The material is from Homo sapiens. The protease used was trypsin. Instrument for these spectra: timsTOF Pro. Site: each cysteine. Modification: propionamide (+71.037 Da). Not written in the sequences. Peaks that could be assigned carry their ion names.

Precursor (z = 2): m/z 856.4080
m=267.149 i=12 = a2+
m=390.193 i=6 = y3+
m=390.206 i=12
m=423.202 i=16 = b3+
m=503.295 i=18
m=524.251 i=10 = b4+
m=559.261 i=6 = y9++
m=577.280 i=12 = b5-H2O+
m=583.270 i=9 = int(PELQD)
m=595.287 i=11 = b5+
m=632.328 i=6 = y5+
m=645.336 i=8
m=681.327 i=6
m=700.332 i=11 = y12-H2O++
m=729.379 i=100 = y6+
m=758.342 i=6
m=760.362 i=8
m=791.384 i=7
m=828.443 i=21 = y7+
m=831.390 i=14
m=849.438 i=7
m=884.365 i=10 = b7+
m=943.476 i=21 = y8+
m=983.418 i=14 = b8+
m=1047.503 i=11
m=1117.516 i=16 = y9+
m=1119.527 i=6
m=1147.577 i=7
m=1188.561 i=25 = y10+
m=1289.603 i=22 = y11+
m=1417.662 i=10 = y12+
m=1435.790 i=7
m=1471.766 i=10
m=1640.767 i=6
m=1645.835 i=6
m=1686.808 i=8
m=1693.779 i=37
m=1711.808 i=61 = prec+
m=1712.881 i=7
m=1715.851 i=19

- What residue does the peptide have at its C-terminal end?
  Residue: lysine (K).

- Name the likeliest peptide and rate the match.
  FFQTACDVPELQDK, probability 99%

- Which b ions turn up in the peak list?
  b3, b4, b5, b7 and b8.